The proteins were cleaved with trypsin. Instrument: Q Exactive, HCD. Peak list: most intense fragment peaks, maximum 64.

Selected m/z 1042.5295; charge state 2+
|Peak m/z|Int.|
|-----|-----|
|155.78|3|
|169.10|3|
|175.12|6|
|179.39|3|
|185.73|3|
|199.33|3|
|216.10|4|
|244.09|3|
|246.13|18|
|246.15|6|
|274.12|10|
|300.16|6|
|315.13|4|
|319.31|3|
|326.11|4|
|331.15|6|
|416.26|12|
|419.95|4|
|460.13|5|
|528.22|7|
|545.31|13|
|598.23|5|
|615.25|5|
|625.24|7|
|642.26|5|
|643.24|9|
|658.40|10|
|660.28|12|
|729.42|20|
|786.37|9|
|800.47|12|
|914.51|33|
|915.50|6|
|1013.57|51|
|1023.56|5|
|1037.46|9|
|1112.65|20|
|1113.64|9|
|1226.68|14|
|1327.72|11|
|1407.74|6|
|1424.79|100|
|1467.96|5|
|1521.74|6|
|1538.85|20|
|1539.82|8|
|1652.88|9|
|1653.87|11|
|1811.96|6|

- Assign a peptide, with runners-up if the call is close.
  C[Carbamidomethyl]LGTNNPTNVVNAAIEGLAR
Probability: 99%

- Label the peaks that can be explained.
  175.12 -> y1; 246.15 -> y2; 416.26 -> y4; 545.31 -> y5; 658.40 -> y6; 729.42 -> y7; 800.47 -> y8; 914.51 -> y9; 1013.57 -> y10; 1112.65 -> y11; 1226.68 -> y12; 1327.72 -> y13; 1424.79 -> y14; 1538.85 -> y15; 1652.88 -> y16; 274.12 -> b2; 331.15 -> b3; 660.28 -> b6; 1407.74 -> y14-NH3; 528.22 -> b5-H2O; 642.26 -> b6-H2O; 643.24 -> b6-NH3; 1521.74 -> b15-H2O; 246.13 -> a2; 216.10 -> internal-TN; 300.16 -> internal-IEG

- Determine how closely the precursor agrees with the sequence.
  m/z calculated: 1042.5313. Resulting error: -1.7 ppm.

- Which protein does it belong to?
  Small ribosomal subunit protein uS5 (rpsE, E6MHK9, Pseudoramibacter alactolyticus), residues 129 to 148.